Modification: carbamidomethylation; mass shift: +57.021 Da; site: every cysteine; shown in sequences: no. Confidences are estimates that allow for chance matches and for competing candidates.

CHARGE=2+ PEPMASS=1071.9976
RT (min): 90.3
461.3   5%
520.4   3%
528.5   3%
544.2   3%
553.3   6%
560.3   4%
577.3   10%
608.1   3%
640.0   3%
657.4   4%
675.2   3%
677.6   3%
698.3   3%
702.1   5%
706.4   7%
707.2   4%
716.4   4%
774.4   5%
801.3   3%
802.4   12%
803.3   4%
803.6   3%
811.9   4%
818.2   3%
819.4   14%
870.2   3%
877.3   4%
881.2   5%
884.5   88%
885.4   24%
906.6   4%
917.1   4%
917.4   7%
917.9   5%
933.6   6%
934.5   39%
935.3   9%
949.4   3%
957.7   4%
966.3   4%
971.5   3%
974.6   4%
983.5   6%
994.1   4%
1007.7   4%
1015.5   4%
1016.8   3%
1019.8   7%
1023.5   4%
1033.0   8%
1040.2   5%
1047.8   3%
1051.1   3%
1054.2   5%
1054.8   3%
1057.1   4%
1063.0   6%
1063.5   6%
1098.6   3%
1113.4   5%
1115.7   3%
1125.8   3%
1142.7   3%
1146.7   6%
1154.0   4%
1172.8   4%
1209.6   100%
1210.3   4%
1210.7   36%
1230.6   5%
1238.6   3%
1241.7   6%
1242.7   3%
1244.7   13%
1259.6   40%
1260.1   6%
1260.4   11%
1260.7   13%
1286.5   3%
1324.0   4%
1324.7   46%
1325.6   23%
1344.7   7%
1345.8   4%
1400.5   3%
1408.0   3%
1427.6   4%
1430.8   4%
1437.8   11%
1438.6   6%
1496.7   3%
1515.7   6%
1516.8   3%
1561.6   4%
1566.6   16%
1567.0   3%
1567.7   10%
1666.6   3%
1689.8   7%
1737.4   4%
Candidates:
1. YNEAVELDPEVPAYYTNR, 0.99
Modifications: none; Formula: C96H139N23O33; Organism: Prymnesium parvum; Observed mass: 2141.981 Da
Peak annotations:
553.3,y4
716.4,y5
884.5,y7
983.5,y8
1209.6,y10
1324.7,y11
1437.8,y12
1566.6,y13
577.3,b5
706.4,b6
819.4,b7
934.5,b8
1259.6,b11
461.3,b4-NH3
560.3,b5-NH3
802.4,b7-NH3
917.4,b8-NH3
1241.7,b11-H2O
906.6,a8
707.2,b6 iso1
803.3,b7-NH3 iso1
885.4,y7 iso1
1325.6,y11 iso1
1438.6,y12 iso1

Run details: The sample material stems from Prymnesium parvum. The proteins underwent trypsin digestion. Measured on Orbitrap Fusion (CID). The fragment scans are low resolution (about ±0.5 m/z).